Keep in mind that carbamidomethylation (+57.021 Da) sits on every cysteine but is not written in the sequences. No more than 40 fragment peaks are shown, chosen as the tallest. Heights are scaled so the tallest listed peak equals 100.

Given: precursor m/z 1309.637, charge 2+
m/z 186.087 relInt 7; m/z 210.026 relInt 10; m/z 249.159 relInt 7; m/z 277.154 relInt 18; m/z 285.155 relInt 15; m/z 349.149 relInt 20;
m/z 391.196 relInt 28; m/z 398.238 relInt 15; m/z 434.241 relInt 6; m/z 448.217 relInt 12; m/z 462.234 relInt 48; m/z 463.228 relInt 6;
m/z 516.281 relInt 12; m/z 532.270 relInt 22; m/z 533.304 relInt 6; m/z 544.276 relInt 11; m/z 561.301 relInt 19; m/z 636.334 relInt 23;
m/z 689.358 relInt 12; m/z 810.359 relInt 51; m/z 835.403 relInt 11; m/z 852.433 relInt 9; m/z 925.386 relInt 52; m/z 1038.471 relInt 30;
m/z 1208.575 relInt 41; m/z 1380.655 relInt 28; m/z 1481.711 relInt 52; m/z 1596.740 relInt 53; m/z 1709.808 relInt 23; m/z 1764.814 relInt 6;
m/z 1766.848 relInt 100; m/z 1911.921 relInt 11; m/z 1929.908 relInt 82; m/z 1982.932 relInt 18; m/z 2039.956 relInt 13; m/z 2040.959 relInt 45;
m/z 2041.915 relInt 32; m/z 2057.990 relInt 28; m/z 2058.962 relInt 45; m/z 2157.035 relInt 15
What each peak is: 532.270 y4, 810.359 y6 +YD, 925.386 y7 +D, 1038.471 y8 +I, 1208.575 y10 +GL, 1380.655 y12 +AT, 1481.711 y13 +T, 1596.740 y14 +D, 1709.808 y15 +L, 1766.848 y16 +G, 1929.908 y17 +Y, 2057.990 y18 +Q, 2157.035 y19 +V, 277.154 b2 +LY, 391.196 b3 +N, 462.234 b4 +A, 561.301 b5 +V, 689.358 b6 +Q, 852.433 b7 +Y, 1911.921 y17-H2O, 2039.956 y18-H2O, 2040.959 y18-NH3, 544.276 b5-NH3, 835.403 b7-NH3, 249.159 a2, 434.241 a4, 533.304 a5, 186.087 int NA, 285.155 int NAV, 349.149 int YNA, 448.217 int YNAV
Likeliest peptide: LYNAVQYGLDTATGLIDYDEVER
Match probability: 99%
Modifications: none
Chemical formula: C116H176N28O41
Calculated monoisotopic mass: 2617.2548 Da
Explained intensity: 84%
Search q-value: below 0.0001
Neutral mass: 2617.259 Da
Residues whose order the peaks leave open: L1-Y2, A12-T13, G14-L15, Y18-D19, E20-R23

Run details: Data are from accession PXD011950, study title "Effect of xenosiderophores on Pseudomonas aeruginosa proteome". The sample is from Pseudomonas aeruginosa PAO1. Sample conditions: strain: PAO1; material: cell lysate; medium: iron-starvation medium. Proteolysis: trypsin. Mass spectrometer used: Q Exactive.